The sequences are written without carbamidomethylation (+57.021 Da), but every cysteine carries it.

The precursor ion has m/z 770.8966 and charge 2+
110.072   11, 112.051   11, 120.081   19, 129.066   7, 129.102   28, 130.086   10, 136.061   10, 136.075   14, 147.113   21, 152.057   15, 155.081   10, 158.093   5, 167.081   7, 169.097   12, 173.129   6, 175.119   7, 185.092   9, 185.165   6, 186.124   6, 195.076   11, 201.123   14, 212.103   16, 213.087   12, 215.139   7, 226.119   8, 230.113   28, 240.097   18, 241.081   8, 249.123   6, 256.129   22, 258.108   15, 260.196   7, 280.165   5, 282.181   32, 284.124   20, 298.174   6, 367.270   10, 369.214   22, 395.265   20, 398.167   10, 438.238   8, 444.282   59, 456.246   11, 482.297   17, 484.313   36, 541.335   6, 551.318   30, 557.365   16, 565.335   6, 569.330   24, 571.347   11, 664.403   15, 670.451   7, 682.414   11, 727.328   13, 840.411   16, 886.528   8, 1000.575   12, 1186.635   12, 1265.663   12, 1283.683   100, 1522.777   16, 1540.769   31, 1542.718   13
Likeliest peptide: QEPGENSEILPSLK
ID confidence: 0.99
Formula: C66H109N17O25
Calculated monoisotopic mass: 1539.7781 Da
Mass error: +0.4 ppm
Intensity explained: 40%
Bonds covered: 9 of 13
From protein: Glutathione peroxidase 3 (Gpx3, P46412)
Location: 107-120
Protein's organism: Mus musculus
Observed mass: 1539.779 Da
Peaks accounted for:
110.072   11 ?, 112.051   11 ?, 120.081   19 ?, 129.066   7 ?, 129.102   28 y1-H2O, 130.086   10 y1-NH3, 136.061   10 ?, 136.075   14 ?, 147.113   21 y1, 152.057   15 ?, 155.081   10 ?, 158.093   5 ?, 167.081   7 ?, 169.097   12 ?, 173.129   6 ?, 175.119   7 ?, 185.092   9 ?, 185.165   6 ?, 186.124   6 ?, 195.076   11 ?, 201.123   14 ?, 212.103   16 ?, 213.087   12 ?, 215.139   7 ?, 226.119   8 ?, 230.113   28 a2, 240.097   18 b2-H2O, 241.081   8 b2-NH3, 249.123   6 ?, 256.129   22 ?, 258.108   15 b2, 260.196   7 y2, 280.165   5 int LPS-H2O, 282.181   32 ?, 284.124   20 int EPG, 298.174   6 int LPS, 367.270   10 ?, 369.214   22 ?, 395.265   20 ?, 398.167   10 int PGEN, 438.238   8 ?, 444.282   59 y4, 456.246   11 ?, 482.297   17 ?, 484.313   36 ?, 541.335   6 ?, 551.318   30 ?, 557.365   16 y5, 565.335   6 ?, 569.330   24 ?, 571.347   11 ?, 664.403   15 ?, 670.451   7 y6, 682.414   11 ?, 727.328   13 ?, 840.411   16 ?, 886.528   8 y8, 1000.575   12 y9, 1186.635   12 y11, 1265.663   12 y12-H2O, 1283.683   100 y12, 1522.777   16 ?, 1540.769   31 ?, 1542.718   13 ?

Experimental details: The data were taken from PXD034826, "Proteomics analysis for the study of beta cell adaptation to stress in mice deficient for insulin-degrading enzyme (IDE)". The biological material was derived from Mus musculus. Experimental condition: strain: NOD; material: pancreatic islets. The digest was prepared with trypsin. What were the spectra measured on? timsTOF. Charge deconvolution was applied to those fragments whose charge was readable.